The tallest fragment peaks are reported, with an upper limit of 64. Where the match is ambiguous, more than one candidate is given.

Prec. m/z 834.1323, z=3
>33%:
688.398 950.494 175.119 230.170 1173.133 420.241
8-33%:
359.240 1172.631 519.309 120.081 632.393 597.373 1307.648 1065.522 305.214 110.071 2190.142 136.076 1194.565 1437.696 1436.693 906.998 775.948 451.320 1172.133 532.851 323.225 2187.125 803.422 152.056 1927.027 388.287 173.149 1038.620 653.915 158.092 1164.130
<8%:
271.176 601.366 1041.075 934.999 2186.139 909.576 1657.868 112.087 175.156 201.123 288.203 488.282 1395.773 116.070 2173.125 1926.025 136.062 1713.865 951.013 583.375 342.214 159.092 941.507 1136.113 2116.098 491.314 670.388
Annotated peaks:
| m/z | ion |
|---|---|
| 688.398 | y6 |
| 950.494 | y8 |
| 175.119 | y1 |
| 420.241 | b1 |
| 359.240 | y3 |
| 519.309 | b2 |
| 120.081 | imm(F) |
| 632.393 | b3 |
| 597.373 | b5^2 |
| 1307.648 | y11 |
| 1065.522 | y9 |
| 305.214 | intact tag |
| 1194.565 | y10 |
| 1437.696 | y12 iso1 |
| 1436.693 | y12 |
| 906.998 | b10^2 |
| 775.948 | b8^2 |
| 532.851 | b4^2 |
| 803.422 | y7 |
| 653.915 | b6^2 |
| 158.092 | y1-17 |
| 271.176 | y2-17 |
| 601.366 | y5 |
| 1041.075 | y15^2 |
| 934.999 | y13^2 |
| 112.087 | imm(R-17) |
| 201.123 | SL internal |
| 288.203 | y2 |
| 488.282 | y4 |
| 342.214 | y3-17 |
| 941.507 | b11-18^2 |
| 491.314 | a2 |
| 670.388 | y6-18 |
Putative IDs:
* (+304.21)-DVIK(+304.21)EIEDFDSLEALR - confident
Modified residues: a TMTpro tag on the N-terminus and a TMTpro tag on K4 | Molecular formula: C99[13C]14H184N22[15N]4O36 | Share of listed intensity explained: 63% | Backbone bonds with an ion: 15 of 15 | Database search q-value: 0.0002 | Protein match: Ran GTPase-activating protein 1 (RANGAP1, P46060) | Protein positions: 40-55 | Organism: Homo sapiens | Stretches of unproven order: none

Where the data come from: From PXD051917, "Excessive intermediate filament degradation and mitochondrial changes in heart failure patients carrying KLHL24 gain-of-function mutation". Sample: Homo sapiens. The protease used was trypsin. Instrument: Orbitrap Exploris 480 (fragmentation by HCD).